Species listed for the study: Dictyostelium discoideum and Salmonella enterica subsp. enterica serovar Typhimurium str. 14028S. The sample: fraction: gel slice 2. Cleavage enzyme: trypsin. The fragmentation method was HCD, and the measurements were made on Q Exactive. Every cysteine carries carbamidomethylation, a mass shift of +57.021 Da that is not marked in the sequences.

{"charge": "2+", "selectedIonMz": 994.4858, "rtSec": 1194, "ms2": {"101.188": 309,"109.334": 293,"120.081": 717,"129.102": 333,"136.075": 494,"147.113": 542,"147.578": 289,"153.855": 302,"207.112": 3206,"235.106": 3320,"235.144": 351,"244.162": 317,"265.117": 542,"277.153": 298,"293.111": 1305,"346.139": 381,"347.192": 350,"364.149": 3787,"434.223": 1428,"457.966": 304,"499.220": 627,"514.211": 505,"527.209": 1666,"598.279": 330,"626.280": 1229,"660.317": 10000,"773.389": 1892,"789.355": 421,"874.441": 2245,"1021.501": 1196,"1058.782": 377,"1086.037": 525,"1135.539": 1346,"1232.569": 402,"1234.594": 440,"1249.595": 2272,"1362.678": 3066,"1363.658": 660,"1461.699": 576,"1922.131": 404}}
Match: SFEYVLNNFTLPESAEK
Match probability: 99%
Next best: none
Elemental formula: C91H134N20O30; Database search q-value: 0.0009; Taxon: Dictyostelium discoideum; Precursor neutral mass: 1986.957 Da; Peptide ends: one end was not made by the enzyme
Labelled peaks: 147.113: y1 +K, 347.192: y3 +AE, 434.223: y4 +S, 660.317: y6 +PE, 773.389: y7 +L, 874.441: y8 +T, 1021.501: y9 +F, 1135.539: y10 +N, 1249.595: y11 +N, 1362.678: y12 +L, 235.106: b2 +SF, 364.149: b3 +E, 527.209: b4 +Y, 626.280: b5 +V, 129.102: y1-18, 1232.569: y11-17, 346.139: b3-18, 207.112: a2, 499.220: a4, 598.279: a5, 265.117: EY-28 internal, 293.111: EY internal, 514.211: PESAE internal, 120.081: Imm-F, 136.075: Imm-Y